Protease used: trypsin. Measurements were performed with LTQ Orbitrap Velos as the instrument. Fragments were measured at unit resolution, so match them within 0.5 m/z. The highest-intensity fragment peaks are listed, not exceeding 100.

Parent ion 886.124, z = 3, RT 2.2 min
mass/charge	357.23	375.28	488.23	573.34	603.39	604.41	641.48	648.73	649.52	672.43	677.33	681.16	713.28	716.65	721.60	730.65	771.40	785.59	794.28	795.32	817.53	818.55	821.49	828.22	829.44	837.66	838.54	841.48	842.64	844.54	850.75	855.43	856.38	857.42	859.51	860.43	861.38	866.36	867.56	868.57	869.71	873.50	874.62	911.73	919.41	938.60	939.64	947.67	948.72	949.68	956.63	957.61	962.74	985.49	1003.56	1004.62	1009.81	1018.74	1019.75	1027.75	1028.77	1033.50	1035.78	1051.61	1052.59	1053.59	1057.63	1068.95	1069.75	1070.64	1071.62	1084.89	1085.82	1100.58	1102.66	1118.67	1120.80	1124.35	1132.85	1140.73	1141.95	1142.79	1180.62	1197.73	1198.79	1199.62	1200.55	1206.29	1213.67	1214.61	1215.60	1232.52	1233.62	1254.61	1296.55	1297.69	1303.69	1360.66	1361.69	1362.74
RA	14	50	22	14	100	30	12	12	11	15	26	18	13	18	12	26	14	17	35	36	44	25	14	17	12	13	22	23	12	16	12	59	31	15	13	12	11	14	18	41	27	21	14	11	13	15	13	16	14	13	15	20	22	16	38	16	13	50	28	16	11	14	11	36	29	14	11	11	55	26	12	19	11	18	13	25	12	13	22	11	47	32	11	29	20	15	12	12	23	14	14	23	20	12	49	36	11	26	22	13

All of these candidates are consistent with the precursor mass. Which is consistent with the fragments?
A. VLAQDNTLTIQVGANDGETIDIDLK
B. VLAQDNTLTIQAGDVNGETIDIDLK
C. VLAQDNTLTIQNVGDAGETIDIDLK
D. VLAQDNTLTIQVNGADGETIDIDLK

(A)

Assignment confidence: secure
Identified fragments:
m/z 375.28: y3
m/z 603.39: y5
m/z 817.53: y7
m/z 1003.56: y9
m/z 1118.67: y10
m/z 1303.69: y12
m/z 1360.66: y13
m/z 681.16: y13^2
m/z 730.65: y14^2
m/z 794.28: y15^2
m/z 855.43: b8
m/z 956.63: b9
m/z 1069.75: b10
m/z 1197.73: b11
m/z 677.33: b13^2
m/z 1027.75: b20^2
m/z 1141.95: b22^2
m/z 357.23: y3-H2O
m/z 1100.58: y10-H2O
m/z 1051.61: b10-H2O
m/z 1180.62: b11-NH3
m/z 1018.74: b20-H2O^2
m/z 604.41: y5 13C
m/z 818.55: y7 13C
m/z 856.38: b8 13C
m/z 1004.62: y9 13C
m/z 1070.64: b10 13C
m/z 1198.79: b11 13C
m/z 1361.69: y13 13C